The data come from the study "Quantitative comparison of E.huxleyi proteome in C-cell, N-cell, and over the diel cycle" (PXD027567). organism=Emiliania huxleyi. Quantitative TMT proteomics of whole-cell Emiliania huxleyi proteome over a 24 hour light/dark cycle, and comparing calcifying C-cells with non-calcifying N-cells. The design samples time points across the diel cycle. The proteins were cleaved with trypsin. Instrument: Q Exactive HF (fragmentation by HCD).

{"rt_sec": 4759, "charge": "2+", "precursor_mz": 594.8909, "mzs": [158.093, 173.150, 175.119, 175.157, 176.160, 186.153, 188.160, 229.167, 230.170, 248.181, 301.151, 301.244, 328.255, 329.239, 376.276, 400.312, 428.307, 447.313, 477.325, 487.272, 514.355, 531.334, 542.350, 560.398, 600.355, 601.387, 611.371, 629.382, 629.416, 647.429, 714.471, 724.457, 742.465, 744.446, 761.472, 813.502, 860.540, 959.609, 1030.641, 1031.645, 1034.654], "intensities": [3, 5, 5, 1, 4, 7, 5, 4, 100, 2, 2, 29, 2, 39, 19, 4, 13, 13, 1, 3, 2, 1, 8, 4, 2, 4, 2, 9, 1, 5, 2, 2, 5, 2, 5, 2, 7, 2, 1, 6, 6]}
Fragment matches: y1 at 376.276, y2 at 447.313, y3 at 560.398, y4 at 647.429, y5 at 761.472, y6 at 860.540, b1 at 329.239, b2 at 428.307, b3 at 542.350, b4 at 629.382, b5 at 742.465, b6 at 813.502, y4-H2O at 629.416, y5-NH3 at 744.446, b4-H2O at 611.371, b5-H2O at 724.457, a1 at 301.244, a2 at 400.312, a3 at 514.355, a4 at 601.387, a5 at 714.471, internal VNS at 301.151, intact tag at 230.170
Putative IDs: {"(tmt)-VVNSLAK(tmt)": "very high"}
Modified residues: a TMT 6/10/11-plex tag on the N-terminus and a TMT 6/10/11-plex tag on K7; Theoretical neutral mass: 1187.7644 Da; Mass error: +2.4 ppm; Backbone bonds with an ion: 6 of 6; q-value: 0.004; Protein match: ATP synthase subunit alpha, chloroplastic (atpA, Q4G397)